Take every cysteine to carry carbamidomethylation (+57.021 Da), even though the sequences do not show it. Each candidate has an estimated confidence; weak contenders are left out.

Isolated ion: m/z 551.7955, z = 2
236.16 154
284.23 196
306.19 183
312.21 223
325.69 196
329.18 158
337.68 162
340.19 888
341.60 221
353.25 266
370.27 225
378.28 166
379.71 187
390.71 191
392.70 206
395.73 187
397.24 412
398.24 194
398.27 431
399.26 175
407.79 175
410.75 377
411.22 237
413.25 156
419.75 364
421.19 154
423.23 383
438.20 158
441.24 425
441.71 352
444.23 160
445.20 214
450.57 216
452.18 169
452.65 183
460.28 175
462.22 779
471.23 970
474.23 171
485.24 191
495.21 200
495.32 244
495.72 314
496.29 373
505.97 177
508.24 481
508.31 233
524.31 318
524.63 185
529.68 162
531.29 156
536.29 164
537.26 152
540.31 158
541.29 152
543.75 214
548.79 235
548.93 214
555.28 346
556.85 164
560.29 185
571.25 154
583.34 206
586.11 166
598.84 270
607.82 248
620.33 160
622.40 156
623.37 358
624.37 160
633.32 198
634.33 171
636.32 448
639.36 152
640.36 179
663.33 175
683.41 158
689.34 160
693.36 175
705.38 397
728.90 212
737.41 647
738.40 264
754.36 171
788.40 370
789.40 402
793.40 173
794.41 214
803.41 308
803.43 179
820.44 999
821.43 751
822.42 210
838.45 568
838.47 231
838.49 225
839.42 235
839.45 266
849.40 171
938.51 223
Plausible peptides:
- VALNPQNTVF	confident, 99%
Modified residues: none | Chemical formula: C50H79N13O15 | Bonds covered: 6 of 9 | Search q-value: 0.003 | Source protein: Heat shock 70 kDa protein 1A (HSPA1A, P0DMV8) | Location: 59-68 | Protein's organism: Homo sapiens | Termini: one end was not made by the enzyme
Ion assignments:
820.44 → b8-H2O
737.41 → b7
838.45 → b8
398.27 → b4
705.38 → y6
623.37 → b6
738.40 → b7 iso1
495.32 → b5
370.27 → a4
284.23 → b3
624.37 → b6 iso1

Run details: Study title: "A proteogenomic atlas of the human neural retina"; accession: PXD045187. The origin of the sample is Homo sapiens. The sample was digested using chymotrypsin. Instrument for these spectra: timsTOF Pro 2. Fragment m/z values are accurate only to about 0.5.